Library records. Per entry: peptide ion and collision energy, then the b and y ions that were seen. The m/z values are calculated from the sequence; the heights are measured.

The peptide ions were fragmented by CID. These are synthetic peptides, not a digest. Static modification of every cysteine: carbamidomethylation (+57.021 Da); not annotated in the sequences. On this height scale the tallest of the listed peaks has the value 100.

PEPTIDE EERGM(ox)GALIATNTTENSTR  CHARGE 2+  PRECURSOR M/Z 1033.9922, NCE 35
[477.242, 20][y4] [904.950, 40][y17^2+] [969.471, 100][y18^2+] [1094.507, 20][y10]

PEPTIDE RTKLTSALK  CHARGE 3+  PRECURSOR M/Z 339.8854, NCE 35
[147.113, 42][y1] [250.171, 42][b4^2+] [258.156, 16][b2] [260.197, 26][y2] [300.695, 21][b5^2+] [316.703, 37][y6^2+] [331.234, 95][y3] [379.730, 21][b7^2+] [380.750, 11][y7^2+] [386.251, 79][b3]
[418.266, 100][y4] [436.272, 63][b8^2+] [499.335, 21][b4] [519.314, 63][y5] [632.398, 5][y6]

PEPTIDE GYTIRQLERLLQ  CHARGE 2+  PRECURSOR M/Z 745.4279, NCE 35
[221.092, 2][b2] [260.160, 13][y2] [322.140, 4][b3] [373.245, 3][y3] [416.737, 3][b7^2+] [435.224, 3][b4] [481.259, 3][b8^2+] [528.320, 7][y8^2+] [529.346, 35][y4] [559.309, 46][b9^2+]
[584.862, 15][y9^2+] [591.325, 11][b5] [615.851, 46][b10^2+] [635.385, 6][y10^2+] [658.388, 64][y5] [672.393, 100][b11^2+] [716.917, 44][y11^2+] [719.383, 10][b6] [771.472, 8][y6] [832.468, 9][b7]
[899.531, 15][y7] [961.510, 35][b8] [1117.611, 2][b9] [1230.695, 24][b10] [1343.779, 33][b11]

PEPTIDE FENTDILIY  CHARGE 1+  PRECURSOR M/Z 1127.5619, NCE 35
[492.209, 2][b4] [607.236, 6][b5] [720.320, 16][b6] [833.404, 34][b7] [946.488, 100][b8]

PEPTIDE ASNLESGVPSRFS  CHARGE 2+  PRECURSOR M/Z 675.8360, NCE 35
[386.203, 2][b4] [409.219, 2][y3] [496.251, 2][y4] [515.246, 5][b5] [549.781, 2][b11^2+] [593.304, 100][y5] [596.801, 1][y11^2+] [602.278, 3][b6] [623.315, 9][b12^2+] [659.299, 2][b7]
[692.373, 5][y6] [749.394, 9][y7] [758.368, 38][b8] [836.426, 16][y8] [965.469, 9][y9] [1098.554, 4][b11]

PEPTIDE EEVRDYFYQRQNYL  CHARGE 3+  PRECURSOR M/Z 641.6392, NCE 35
[295.165, 7][y2] [409.208, 2][y3] [411.217, 2][y6^2+] [470.214, 3][b7^2+] [492.749, 8][y7^2+] [537.267, 14][y4] [551.746, 7][b8^2+] [566.283, 4][y8^2+] [615.775, 7][b9^2+] [693.368, 14][y5]
[757.855, 15][b11^2+] [783.378, 2][y11^2+] [792.352, 2][b6] [814.876, 59][b12^2+] [821.426, 9][y6] [832.913, 3][y12^2+] [896.408, 100][b13^2+] [897.434, 44][y13^2+] [939.421, 5][b7] [984.490, 7][y7]

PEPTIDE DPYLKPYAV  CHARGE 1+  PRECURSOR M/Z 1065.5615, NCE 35
[376.150, 21][b3] [449.239, 5][y4] [489.234, 29][b4] [577.334, 9][y5] [617.329, 8][b5] [690.419, 8][y6] [853.482, 9][y7] [877.445, 4][b7] [948.483, 16][b8] [950.535, 100][y8]

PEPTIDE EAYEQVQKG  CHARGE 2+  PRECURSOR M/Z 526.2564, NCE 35
[201.087, 10][b2] [204.134, 55][y2] [216.134, 10][y4^2+] [332.193, 30][y3] [426.217, 100][y7^2+] [431.261, 35][y4] [461.735, 55][y8^2+] [488.740, 15][b8^2+] [493.193, 15][b4] [559.320, 30][y5]
[621.251, 15][b5] [688.362, 20][y6] [720.320, 10][b6] [848.378, 35][b7] [851.426, 25][y7] [922.463, 10][y8]

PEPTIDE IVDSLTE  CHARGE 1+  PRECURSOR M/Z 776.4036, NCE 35
[249.108, 5][y2] [328.187, 11][b3] [362.192, 4][y3] [415.219, 25][b4] [449.224, 4][y4] [528.303, 100][b5] [564.251, 12][y5] [629.350, 67][b6] [663.320, 2][y6]

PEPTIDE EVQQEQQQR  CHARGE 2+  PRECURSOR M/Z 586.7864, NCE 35
[175.119, 23][y1] [303.178, 45][y2] [408.702, 14][y6^2+] [431.236, 100][y3] [472.731, 89][y7^2+] [485.235, 8][b4] [522.265, 3][y8^2+] [559.295, 88][y4] [614.278, 12][b5] [688.337, 54][y5]
[742.337, 5][b6] [816.396, 43][y6] [870.395, 5][b7] [944.454, 3][y7] [998.454, 5][b8]

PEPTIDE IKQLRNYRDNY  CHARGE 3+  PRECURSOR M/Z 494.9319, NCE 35
[242.186, 3][b2] [370.245, 1][b3] [483.329, 2][b4] [557.275, 6][y8^2+] [594.336, 6][b9^2+] [621.305, 100][y9^2+] [651.357, 3][b10^2+] [685.352, 24][y10^2+]

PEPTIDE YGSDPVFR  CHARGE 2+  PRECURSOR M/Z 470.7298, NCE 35
[175.119, 3][y1] [221.092, 22][b2] [259.658, 9][y4^2+] [308.124, 11][b3] [322.187, 6][y2] [360.687, 2][y6^2+] [421.256, 3][y3] [423.151, 55][b4] [518.309, 100][y4] [520.204, 1][b5]
[619.272, 3][b6] [633.336, 20][y5] [720.367, 45][y6] [766.341, 4][b7] [777.389, 25][y7]

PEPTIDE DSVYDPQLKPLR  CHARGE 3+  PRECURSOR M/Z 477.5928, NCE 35
[175.119, 2][y1] [203.066, 3][b2] [302.135, 3][b3] [426.277, 14][y7^2+] [465.198, 2][b4] [483.790, 4][y8^2+] [565.322, 100][y9^2+] [614.856, 32][y10^2+]

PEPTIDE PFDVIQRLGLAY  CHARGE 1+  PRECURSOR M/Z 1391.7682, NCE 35
[459.224, 2][b4] [572.308, 2][b5] [692.409, 2][y6] [700.366, 2][b6] [820.468, 2][y7] [856.468, 7][b7] [933.552, 3][y8] [969.552, 2][b8] [1026.573, 2][b9] [1032.620, 100][y9]
[1139.657, 5][b10] [1147.647, 7][y10] [1210.694, 16][b11] [1294.715, 1][y11]